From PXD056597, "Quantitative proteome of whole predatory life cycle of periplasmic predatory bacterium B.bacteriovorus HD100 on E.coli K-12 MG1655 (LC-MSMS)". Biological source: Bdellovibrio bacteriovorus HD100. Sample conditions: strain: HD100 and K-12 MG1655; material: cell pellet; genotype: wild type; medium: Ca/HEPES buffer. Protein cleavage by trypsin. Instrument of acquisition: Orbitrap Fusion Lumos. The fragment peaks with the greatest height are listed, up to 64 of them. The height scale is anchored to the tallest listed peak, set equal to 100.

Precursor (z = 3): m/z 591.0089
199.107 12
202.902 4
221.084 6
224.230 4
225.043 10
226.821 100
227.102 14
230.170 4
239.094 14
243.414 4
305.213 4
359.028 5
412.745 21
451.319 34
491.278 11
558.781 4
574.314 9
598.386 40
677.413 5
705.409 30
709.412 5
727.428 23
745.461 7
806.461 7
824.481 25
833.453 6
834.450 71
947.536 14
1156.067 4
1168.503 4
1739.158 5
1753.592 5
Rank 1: (+304.21)-GETLELPEFK(+304.21)
Match confidence: 99%
PTMs: a TMTpro tag on the N-terminus and a TMTpro tag on K10
Elemental formula: C69[13C]14H133N13[15N]4O24
Share of listed intensity explained: 64%
Cleavages seen: 7 of 9
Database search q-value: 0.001
Taxon: Bdellovibrio bacteriovorus
Measured neutral mass: 1770.005 Da
Order taken from the database: G1-E2, T3-L4
Explained peaks:
199.107: PE-CO internal
227.102: PE internal
305.213: intact tag
412.745: y4^2
451.319: y1
491.278: b2
574.314: b3-H2O
598.386: y2
677.413: a4
705.409: b4
709.412: y3-H2O
727.428: y3
806.461: a5
824.481: y4
834.450: b5
947.536: b6